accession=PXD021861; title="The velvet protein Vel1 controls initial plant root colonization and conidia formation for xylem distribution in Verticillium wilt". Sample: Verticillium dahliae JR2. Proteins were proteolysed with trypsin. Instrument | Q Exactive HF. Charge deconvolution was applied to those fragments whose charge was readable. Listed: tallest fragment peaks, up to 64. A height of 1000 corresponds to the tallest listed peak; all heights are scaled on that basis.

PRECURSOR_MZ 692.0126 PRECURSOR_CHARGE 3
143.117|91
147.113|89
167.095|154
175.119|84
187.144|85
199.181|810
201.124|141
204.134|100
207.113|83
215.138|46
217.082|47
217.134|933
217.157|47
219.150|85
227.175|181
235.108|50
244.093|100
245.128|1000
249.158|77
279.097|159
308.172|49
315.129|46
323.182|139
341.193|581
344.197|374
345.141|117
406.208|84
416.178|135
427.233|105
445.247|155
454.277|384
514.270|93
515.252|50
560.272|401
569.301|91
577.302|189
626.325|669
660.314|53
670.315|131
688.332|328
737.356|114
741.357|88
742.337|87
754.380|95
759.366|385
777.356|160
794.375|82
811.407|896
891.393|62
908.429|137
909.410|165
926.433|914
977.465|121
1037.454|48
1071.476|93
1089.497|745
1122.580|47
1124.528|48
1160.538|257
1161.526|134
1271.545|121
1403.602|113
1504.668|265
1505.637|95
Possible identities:
- LIPFVTDQAYDGQGDIH[Carbamidomethyl]K (65%)
- LIPFVTDQAYDGQGDIHK[Carbamidomethyl] (5%)
- something else (30%)
Too few site-determining ions to place the modification firmly.
Matched peaks (best match):
143.117|91 (unassigned)
147.113|89 (y1)
167.095|154 (unassigned)
175.119|84 (unassigned)
187.144|85 (unassigned)
199.181|810 (a2)
201.124|141 (int VT)
204.134|100 (unassigned)
207.113|83 (int AY-28)
215.138|46 (unassigned)
217.082|47 (int TD)
217.134|933 (int PF-28)
217.157|47 (unassigned)
219.150|85 (unassigned)
227.175|181 (b2)
235.108|50 (int AY)
244.093|100 (int DQ)
245.128|1000 (int PF)
249.158|77 (unassigned)
279.097|159 (int YD)
308.172|49 (int IH[Carbamidomethyl])
315.129|46 (int DQA)
323.182|139 (y2-18)
341.193|581 (y2)
344.197|374 (int PFV)
345.141|117 (int TDQ)
406.208|84 (y7^2)
416.178|135 (int TDQA)
427.233|105 (unassigned)
445.247|155 (int PFVT)
454.277|384 (y3)
514.270|93 (unassigned)
515.252|50 (unassigned)
560.272|401 (int PFVTD)
569.301|91 (y4)
577.302|189 (unassigned)
626.325|669 (y5)
660.314|53 (unassigned)
670.315|131 (unassigned)
688.332|328 (int PFVTDQ)
737.356|114 (y6-17)
741.357|88 (unassigned)
742.337|87 (unassigned)
754.380|95 (y6)
759.366|385 (unassigned)
777.356|160 (unassigned)
794.375|82 (y7-17)
811.407|896 (y7)
891.393|62 (unassigned)
908.429|137 (y8-18)
909.410|165 (y8-17)
926.433|914 (y8)
977.465|121 (unassigned)
1037.454|48 (unassigned)
1071.476|93 (y9-18)
1089.497|745 (y9)
1122.580|47 (unassigned)
1124.528|48 (unassigned)
1160.538|257 (y10)
1161.526|134 (unassigned)
1271.545|121 (unassigned)
1403.602|113 (unassigned)
1504.668|265 (y13)
1505.637|95 (unassigned)